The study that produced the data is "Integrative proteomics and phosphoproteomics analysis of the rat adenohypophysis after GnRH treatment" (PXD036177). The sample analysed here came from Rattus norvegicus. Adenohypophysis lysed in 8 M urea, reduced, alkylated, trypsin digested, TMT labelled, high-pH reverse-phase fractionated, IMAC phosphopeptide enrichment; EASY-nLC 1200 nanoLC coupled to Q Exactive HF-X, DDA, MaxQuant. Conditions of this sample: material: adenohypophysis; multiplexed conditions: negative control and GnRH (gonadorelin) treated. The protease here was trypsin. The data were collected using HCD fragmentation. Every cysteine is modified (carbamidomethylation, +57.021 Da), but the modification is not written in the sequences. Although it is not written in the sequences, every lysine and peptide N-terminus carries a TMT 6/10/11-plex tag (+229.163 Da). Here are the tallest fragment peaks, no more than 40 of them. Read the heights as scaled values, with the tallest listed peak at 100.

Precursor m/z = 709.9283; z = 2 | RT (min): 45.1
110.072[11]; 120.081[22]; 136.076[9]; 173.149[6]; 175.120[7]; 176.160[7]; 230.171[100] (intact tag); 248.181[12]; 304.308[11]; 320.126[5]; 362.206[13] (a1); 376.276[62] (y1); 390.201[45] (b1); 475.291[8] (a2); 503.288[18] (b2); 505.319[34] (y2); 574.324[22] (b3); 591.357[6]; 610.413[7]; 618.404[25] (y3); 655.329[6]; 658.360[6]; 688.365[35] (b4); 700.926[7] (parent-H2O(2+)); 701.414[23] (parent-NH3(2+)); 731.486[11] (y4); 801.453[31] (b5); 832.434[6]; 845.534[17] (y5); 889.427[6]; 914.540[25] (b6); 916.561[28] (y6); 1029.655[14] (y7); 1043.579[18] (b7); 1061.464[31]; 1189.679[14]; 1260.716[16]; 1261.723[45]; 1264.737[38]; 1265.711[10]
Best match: CLANLIEK [99%]
Mass error: +3.6 ppm | Share of listed intensity explained: 66% | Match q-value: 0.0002 | Observed mass: 1417.842 Da | Residues the ladder does not order: none